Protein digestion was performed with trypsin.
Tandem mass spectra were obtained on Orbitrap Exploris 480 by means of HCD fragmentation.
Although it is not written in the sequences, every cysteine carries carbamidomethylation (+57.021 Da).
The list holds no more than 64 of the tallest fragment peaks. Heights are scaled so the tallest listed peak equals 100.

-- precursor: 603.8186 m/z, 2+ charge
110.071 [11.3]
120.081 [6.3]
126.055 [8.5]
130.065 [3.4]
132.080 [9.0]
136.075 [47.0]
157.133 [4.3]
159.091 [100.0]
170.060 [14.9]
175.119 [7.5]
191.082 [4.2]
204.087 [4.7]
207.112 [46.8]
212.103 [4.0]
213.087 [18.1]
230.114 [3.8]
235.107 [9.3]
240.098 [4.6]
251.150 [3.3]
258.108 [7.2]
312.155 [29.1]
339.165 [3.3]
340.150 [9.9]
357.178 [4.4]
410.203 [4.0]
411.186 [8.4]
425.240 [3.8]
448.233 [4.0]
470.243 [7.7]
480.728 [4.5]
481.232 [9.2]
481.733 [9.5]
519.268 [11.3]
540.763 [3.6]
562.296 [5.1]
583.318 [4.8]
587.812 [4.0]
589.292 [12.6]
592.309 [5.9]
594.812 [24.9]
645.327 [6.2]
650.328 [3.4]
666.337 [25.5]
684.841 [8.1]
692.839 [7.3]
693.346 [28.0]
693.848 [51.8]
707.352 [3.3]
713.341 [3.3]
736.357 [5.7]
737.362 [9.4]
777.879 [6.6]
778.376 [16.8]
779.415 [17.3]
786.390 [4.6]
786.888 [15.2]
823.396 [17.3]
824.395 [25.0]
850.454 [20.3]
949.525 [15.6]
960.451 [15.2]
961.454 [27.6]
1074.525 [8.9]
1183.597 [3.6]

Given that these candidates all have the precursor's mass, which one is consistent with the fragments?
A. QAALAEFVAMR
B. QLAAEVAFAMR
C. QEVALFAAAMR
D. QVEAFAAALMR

Answer: C
Matched b and y ions: 1 for A, 1 for B, 9 for C and 4 for D.

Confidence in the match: 99%
Marked peaks: 120.081 [F immonium], 175.119 [y1], 230.114 [a2], 240.098 [b2-H2O], 258.108 [b2], 339.165 [b3-H2O], 340.150 [b3-NH3], 357.178 [b3], 410.203 [b4-H2O], 411.186 [b4-NH3], 448.233 [y4], 519.268 [y5], 594.812 [parent-H2O++], 666.337 [y6], 779.415 [y7], 850.454 [y8], 949.525 [y9]